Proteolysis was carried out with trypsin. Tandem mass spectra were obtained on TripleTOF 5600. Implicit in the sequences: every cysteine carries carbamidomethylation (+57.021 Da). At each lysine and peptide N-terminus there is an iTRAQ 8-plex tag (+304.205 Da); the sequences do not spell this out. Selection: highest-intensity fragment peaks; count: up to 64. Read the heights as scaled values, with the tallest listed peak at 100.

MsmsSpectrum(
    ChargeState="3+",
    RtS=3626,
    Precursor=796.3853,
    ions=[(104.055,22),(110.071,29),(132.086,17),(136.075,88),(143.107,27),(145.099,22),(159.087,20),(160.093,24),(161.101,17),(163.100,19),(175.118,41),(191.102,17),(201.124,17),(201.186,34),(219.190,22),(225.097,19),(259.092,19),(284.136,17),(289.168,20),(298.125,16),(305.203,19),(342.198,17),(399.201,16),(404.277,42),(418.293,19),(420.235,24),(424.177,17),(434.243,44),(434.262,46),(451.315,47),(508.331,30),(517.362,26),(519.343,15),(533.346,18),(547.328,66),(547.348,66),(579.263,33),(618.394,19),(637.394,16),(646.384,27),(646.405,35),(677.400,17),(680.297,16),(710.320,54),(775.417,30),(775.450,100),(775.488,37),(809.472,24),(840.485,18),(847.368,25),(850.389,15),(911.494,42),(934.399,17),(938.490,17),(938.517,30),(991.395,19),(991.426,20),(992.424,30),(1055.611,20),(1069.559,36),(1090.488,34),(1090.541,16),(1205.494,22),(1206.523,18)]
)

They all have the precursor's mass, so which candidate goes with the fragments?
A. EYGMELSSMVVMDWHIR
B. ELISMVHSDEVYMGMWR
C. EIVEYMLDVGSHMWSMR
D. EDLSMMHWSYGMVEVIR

Answer: C
Matching b and y ions: 2 for A, 4 for B, 13 for C and 2 for D.

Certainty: 99%
Peak labels: 104.055: immonium M, 110.071: immonium H, 136.075: immonium Y, 175.118: y1, 434.262: b1, 519.343: a2, 547.348: b2, 579.263: y4, 646.405: b3, 710.320: y5, 775.450: b4, 847.368: y6, 934.399: y7, 938.517: b5, 991.426: y8, 1069.559: b6, 1090.488: y9